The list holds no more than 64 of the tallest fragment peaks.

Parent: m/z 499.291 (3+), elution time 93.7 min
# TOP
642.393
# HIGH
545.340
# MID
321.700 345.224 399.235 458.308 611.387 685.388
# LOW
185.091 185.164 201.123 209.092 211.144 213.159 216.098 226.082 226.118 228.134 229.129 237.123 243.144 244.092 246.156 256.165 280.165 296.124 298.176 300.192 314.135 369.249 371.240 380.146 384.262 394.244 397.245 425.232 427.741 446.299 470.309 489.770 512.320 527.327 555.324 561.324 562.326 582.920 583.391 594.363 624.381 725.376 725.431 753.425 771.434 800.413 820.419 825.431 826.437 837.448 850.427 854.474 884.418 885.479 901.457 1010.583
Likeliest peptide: NKGVVLNEPSIVAR
ID confidence: 99%
Also possible: none close
PTMs: none
Elemental formula: C65H114N20O20
Explained intensity: 80%
Protein match: Cell shape-determining protein MreB (mreB-1, Q8KEY5)
Location: 26-39
Measured neutral mass: 1494.851 Da
Peak assignments: 246.156 = y2 +AR | 345.224 = y3 +V | 458.308 = y4 +I | 545.340 = y5 +S | 642.393 = y6 +P | 321.700 = y6^2 | 771.434 = y7 +E | 885.479 = y8 +N | 243.144 = b2 +NK | 399.235 = b4 +GV | 611.387 = b6 +VL | 725.431 = b7 +N | 854.474 = b8 +E | 427.741 = b8^2 | 229.129 = y2-NH3 | 527.327 = y5-H2O | 624.381 = y6-H2O | 753.425 = y7-H2O | 226.118 = b2-NH3 | 594.363 = b6-NH3 | 837.448 = b8-NH3 | 371.240 = a4 | 583.391 = a6 | 185.091 = internal PS | 185.164 = internal VL-CO | 201.123 = internal SI | 213.159 = internal VL | 216.098 = internal NE-CO | 226.082 = internal NE-H2O | 228.134 = internal LN | 244.092 = internal NE | 256.165 = internal GVV | 280.165 = internal PSI-H2O | 296.124 = internal EPS-H2O | 298.176 = internal PSI | 300.192 = internal SIV | 314.135 = internal EPS | 369.249 = internal GVVL | 384.262 = internal KGVV | 397.245 = internal PSIV

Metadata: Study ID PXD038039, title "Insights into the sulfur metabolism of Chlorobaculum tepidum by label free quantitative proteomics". Material from Chlorobaculum tepidum TLS was analysed. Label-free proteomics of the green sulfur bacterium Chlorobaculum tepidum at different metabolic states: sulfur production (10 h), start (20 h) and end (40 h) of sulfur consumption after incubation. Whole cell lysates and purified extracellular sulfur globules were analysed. The proteins underwent trypsin digestion. Fragmentation: HCD.